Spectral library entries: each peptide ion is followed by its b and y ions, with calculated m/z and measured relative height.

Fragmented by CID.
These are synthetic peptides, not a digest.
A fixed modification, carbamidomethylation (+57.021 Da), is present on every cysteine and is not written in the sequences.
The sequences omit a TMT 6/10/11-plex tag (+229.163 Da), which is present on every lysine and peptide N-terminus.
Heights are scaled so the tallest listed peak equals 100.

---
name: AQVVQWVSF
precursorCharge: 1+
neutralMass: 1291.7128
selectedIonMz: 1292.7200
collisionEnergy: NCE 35
masses: [429.266,528.334,627.403,755.461,941.541,1040.609,1127.641]
heights: [8.0,15.0,24.0,47.0,66.0,100.0,35.0]
ion: ["b2","b3","b4","b5","b6","b7","b8"]

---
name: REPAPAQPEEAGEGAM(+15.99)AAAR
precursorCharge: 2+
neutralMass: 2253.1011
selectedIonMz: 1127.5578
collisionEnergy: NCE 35
masses: [386.271,515.314,606.303,638.285,663.324,683.404,786.360,824.910,851.494,860.429,920.425,934.926,969.465,979.552,1004.983,1040.502,1049.468,1076.605,1178.511,1205.648,1275.563,1334.690,1571.712,1591.791,1739.802,1868.844]
heights: [16.0,40.0,4.0,4.0,24.0,28.0,12.0,8.0,8.0,12.0,40.0,4.0,8.0,32.0,20.0,24.0,72.0,8.0,8.0,68.0,12.0,88.0,8.0,100.0,28.0,8.0]
ion: ["b1","b2","y6","y13++","y7","b4","y16++","b14++","b6","b15++","y10","y19++","b17++","b7","b18++","b19++","y11","b8","y12","b9","y13","b10","y16","b13","y18","y19"]

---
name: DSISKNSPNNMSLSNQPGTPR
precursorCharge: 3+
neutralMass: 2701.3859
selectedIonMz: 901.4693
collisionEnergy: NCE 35
masses: [272.172,345.197,373.219,430.241,432.229,495.305,527.294,528.775,545.313,552.327,595.843,632.345,644.369,655.352,701.391,756.865,758.412,769.395,800.381,823.932,856.427,857.402,867.448,923.990,967.506,969.511,989.603,1024.528,1036.031,1056.543,1079.547,1088.557,1103.646,1136.089,1137.083,1165.594,1179.605,1187.584,1190.678,1216.118,1264.644,1287.731,1301.627,1401.774,1415.670,1512.722,1515.817,1599.754,1646.857,1713.797]
heights: [6.2,32.3,1.5,1.5,15.4,12.3,63.1,21.5,15.4,40.0,55.4,7.7,4.6,10.8,41.5,6.2,100.0,16.9,3.1,33.8,47.7,35.4,44.6,24.6,16.9,29.2,6.2,41.5,6.2,58.4,47.7,83.1,15.4,12.3,9.2,6.2,66.2,24.6,16.9,4.6,24.6,3.1,10.8,3.1,3.1,18.5,4.6,6.2,1.5,3.1]
ion: ["y2","b1","y3","y4","b2","b5++","y5","y10++","b3","b6++","b7++","b4","b8++","y6","b9++","y14++","b10++","y7","y15++","b11++","y8","y16++","b12++","b13++","b14++","y9","b5","b15++","y17++","y10","y18++","b16++","b6","y19++","b17++","b18++","y20++","y11","b7","b19++","b20++","b8","y12","b9","y13","y14","b10","y15","b11","y16"]

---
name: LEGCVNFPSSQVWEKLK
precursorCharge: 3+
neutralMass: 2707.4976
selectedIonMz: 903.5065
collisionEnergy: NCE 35
masses: [343.254,376.276,423.812,472.297,488.334,489.360,529.318,581.373,630.908,689.349,694.937,738.453,781.969,788.417,830.495,846.618,961.051,975.660,1010.585,1049.529,1090.601,1110.580,1119.111,1146.582,1161.740,1167.122,1183.633,1233.614,1260.808,1320.646,1388.867,1448.704,1475.899,1547.773,1562.931,1659.983,1733.852,1862.894]
heights: [18.2,43.9,21.2,31.8,10.6,31.8,12.1,40.9,21.2,47.0,10.6,18.2,6.1,37.9,95.5,48.5,50.0,34.8,19.7,100.0,9.1,43.9,78.8,1.5,66.7,78.8,54.5,13.6,28.8,7.6,6.1,12.1,4.5,16.7,6.1,28.8,4.5,13.6]
ion: ["b1","y1","y3++","b2","y4++","y2","b3","y5++","y6++","b4","y7++","y8++","y9++","b5","y10++","y3","y12++","y4","y13++","b7","y14++","b15++","y15++","b8","y5","b16++","y16++","b9","y6","b10","y7","b11","y8","b12","y9","y10","b13","b14"]

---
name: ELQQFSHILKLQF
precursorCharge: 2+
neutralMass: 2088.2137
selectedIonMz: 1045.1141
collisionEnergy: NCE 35
masses: [359.213,472.297,550.290,564.361,600.355,663.374,681.411,728.414,764.487,809.469,842.003,866.011,875.482,877.571,898.545,962.514,990.655,1099.573,1127.714,1212.657,1214.746,1325.741,1361.814,1489.873,1617.931,1682.999,1731.016,1796.083]
heights: [6.0,9.0,1.0,2.0,16.0,3.0,1.0,21.0,33.0,3.0,84.0,11.0,25.0,43.0,95.0,100.0,52.0,23.0,21.0,24.0,30.0,25.0,17.0,13.0,8.0,1.0,6.0,2.0]
ion: ["b1","b2","b7++","y7++","b3","b9++","y9++","b4","y4","y11++","b10++","y12++","b5","y5","b11++","b6","y6","b7","y7","b8","y8","b9","y9","y10","y11","b10","y12","b11"]

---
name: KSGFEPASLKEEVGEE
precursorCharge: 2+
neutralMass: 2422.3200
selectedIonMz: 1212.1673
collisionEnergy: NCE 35
masses: [587.428,674.460,708.875,731.482,867.032,878.550,918.957,931.553,996.074,1007.593,1045.609,1048.536,1074.119,1104.645,1138.641,1161.620,1175.682,1248.652,1262.714,1319.689,1375.799,1416.742,1545.785,1692.853,1733.057,1749.874,1836.906]
heights: [22.0,6.0,1.0,6.0,31.0,18.0,4.0,63.0,100.0,86.0,40.0,20.0,36.0,3.0,99.0,8.0,16.0,14.0,7.0,2.0,10.0,66.0,6.0,3.0,2.0,6.0,15.0]
ion: ["b1","b2","y11++","b3","b10++","b4","y15++","b11++","b12++","b5","b13++","y7","b14++","b6","b15++","y8","b7","y9","b8","y10","b9","y11","y12","y13","b10","y14","y15"]

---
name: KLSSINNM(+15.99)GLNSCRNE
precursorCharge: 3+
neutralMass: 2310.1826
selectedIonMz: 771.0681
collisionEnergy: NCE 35
masses: [437.792,494.334,551.355,578.235,608.377,662.772,665.267,681.894,700.512,710.405,779.310,823.969,949.416,987.660]
heights: [50.0,50.0,75.0,25.0,100.0,50.0,50.0,50.0,50.0,50.0,50.0,50.0,100.0,25.0]
ion: ["b4++","b5++","b6++","y4","b7++","y11++","y5","b8++","b2","b9++","y6","b11++","y8","b5"]